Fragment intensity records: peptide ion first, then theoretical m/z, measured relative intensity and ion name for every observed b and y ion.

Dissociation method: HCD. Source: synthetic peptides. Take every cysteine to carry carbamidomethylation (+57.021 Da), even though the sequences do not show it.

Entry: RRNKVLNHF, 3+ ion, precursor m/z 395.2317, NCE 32
<pre>
157.108;7% <b2 2+>
166.086;37% <y1>
214.130;8% <b3 2+>
278.177;11% <b4 2+>
303.145;11% <y2>
384.254;8% <b6 2+>
441.275;100% <b7 2+>
509.805;28% <b8 2+>
881.543;12% <b7>
</pre>

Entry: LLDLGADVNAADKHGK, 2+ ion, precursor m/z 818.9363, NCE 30
<pre>
147.113;8% <y1>
204.134;12% <y2>
227.175;23% <b2>
341.193;28% <y3>
342.202;100% <b3>
469.288;33% <y4>
591.797;24% <y12 2+>
648.339;67% <y13 2+>
648.843;8% <b13 2+>
655.352;13% <y6>
698.372;7% <b7>
705.852;71% <y14 2+>
726.389;10% <y7>
745.884;7% <b15 2+>
762.394;23% <y15 2+>
840.432;48% <y8>
939.501;34% <y9>
1054.528;43% <y10>
1125.565;29% <y11>
1182.586;95% <y12>
1295.670;22% <y13>
1410.697;29% <y14>
</pre>

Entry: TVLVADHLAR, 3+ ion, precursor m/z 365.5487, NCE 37
<pre>
175.119;44% <y1>
201.123;19% <b2>
246.156;27% <y2>
248.653;34% <y4 2+>
306.167;14% <y5 2+>
314.207;1% <b3>
341.685;16% <y6 2+>
359.240;40% <y3>
391.219;7% <y7 2+>
496.299;100% <y4>
497.296;26% <y9 2+>
611.326;22% <y5>
682.363;49% <y6>
781.432;11% <y7>
894.516;1% <y8>
</pre>